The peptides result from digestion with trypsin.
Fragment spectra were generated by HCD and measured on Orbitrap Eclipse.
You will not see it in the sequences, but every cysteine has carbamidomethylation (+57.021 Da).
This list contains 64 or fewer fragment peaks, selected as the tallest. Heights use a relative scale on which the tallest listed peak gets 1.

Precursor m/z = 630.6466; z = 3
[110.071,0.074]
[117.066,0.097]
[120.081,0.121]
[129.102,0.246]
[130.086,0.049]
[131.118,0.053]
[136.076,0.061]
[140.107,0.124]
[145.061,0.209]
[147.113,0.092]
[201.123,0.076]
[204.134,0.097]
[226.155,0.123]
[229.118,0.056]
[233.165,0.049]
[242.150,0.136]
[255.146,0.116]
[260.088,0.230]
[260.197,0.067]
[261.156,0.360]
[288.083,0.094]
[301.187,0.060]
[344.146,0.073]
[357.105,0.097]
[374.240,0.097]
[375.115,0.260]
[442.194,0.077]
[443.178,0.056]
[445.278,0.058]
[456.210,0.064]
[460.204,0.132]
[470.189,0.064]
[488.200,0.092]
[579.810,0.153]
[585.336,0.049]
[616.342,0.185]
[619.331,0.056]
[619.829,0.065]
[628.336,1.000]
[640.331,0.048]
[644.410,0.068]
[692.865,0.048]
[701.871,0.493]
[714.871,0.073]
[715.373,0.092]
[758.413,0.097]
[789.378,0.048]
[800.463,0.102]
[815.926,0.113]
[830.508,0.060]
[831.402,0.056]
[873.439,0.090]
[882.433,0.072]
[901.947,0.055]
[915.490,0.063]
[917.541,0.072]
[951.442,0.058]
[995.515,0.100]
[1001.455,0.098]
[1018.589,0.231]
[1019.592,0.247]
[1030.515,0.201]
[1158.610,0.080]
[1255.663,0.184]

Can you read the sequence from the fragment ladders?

The precursor appears at m/z 630.6466 with charge 3+; its neutral mass is 1888.918 Da.

y ladder from the C-terminus, baseline water + proton = 19.018:
y1 147.113: +128.095 = K
y2 204.134: +57.021 = G
y3 261.156: +57.022 = G
y4 374.240: +113.084 = L/I
y5 445.278: +71.038 = A
y7 616.342: +171.064 = a gap (could be G + N, in either order)
y ion 800.463: +184.121 = a gap (could be A + L/I, in either order)
y ion 915.490: +115.027 = D
y ion 1030.515: +115.025 = D
y ion 1158.610: +128.095 = K
y ion 1255.663: +97.053 = P
From the last y ion to the whole peptide (MH+): 634.26 = a gap, not read here

b ions in order from the N-terminus, measured from a proton (1.007):
b2 145.061: +144.054 = a gap (could be G + S, in either order)
b3 260.088: +115.027 = D
b4 375.115: +115.027 = D
b5 488.200: +113.085 = L/I

From b 488.200, y 1255.663 and the neutral mass: 147.07 = F

The steps fix (144.054 Da)DDLFPKDD(184.121 Da)(171.064 Da)ALGGK, where a mass stands for residues that they leave open. L stands for leucine or isoleucine, which have the same mass.

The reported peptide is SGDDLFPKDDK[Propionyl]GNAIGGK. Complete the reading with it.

Gap 144.054 -> SG (144.053)
Gap 184.121 -> K[Propionyl] (184.121)
Gap 171.064 -> GN (171.064)
Total: 1888.917 Da calculated, 1888.918 Da from the precursor.

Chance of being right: 90%
Peak annotations:
628.336: y12(2+)
701.871: y13(2+)
261.156: y3
375.115: b4
129.102: y1-H2O
260.088: b3
145.061: b2
1030.515: y10
616.342: y7
1255.663: y12
579.810: y11(2+)
242.150: internal K[Propionyl]G
460.204: a5
226.155: internal PK
120.081: imm(F)
815.926: y15(2+)
800.463: y8
758.413: y14(2+)
204.134: y2
117.066: a2
374.240: y4
357.105: b4-H2O
288.083: internal GDD
147.113: y1
488.200: b5
873.439: y16(2+)
1158.610: y11
201.123: internal DL-CO
344.146: internal DDL
619.829: y12-NH3(2+)
456.210: internal PKDD
470.189: b5-H2O
915.490: y9
445.278: y5
229.118: internal DL
619.331: y12-H2O(2+)
901.947: y17(2+)
130.086: y1-NH3
692.865: y13-H2O(2+)
640.331: internal PKDDK[Propionyl]